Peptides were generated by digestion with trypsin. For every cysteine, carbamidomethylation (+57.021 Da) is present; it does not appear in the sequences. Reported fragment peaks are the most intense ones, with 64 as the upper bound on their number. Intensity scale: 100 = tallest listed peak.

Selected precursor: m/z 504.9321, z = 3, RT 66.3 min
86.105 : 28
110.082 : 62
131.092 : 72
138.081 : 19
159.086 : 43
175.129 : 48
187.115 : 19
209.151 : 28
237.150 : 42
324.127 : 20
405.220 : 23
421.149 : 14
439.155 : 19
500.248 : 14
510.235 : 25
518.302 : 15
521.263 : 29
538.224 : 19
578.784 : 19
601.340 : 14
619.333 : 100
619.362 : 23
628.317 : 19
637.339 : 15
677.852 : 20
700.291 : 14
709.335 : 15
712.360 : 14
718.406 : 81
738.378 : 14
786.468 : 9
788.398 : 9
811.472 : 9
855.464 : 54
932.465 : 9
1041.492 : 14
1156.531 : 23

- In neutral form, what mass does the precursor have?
  Subtract 1.00728 from the m/z and multiply the result by 3: 1511.774 Da.

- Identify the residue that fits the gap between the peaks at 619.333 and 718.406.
  The interval measures 99.073 and matches valine (V), residue mass 99.068.

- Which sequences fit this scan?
  * SAVVN[Deamidated]GEHVTITER 98%

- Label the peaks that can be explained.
  518.302 is y(4) | 619.333 is y(5) | 718.406 is y(6) | 855.464 is y(7) | 521.263 is y(9)^2 | 578.784 is y(10)^2 | 628.317 is y(11)^2 | 677.852 is y(12)^2 | 601.340 is y(5)-H2O | 324.127 is internal-GEH | 439.155 is internal-N[Deamidated]GEH

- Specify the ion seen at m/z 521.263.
  m/z 521.263 represents y(9)^2, namely the last 9 residues (GEHVTITER), charge 2+.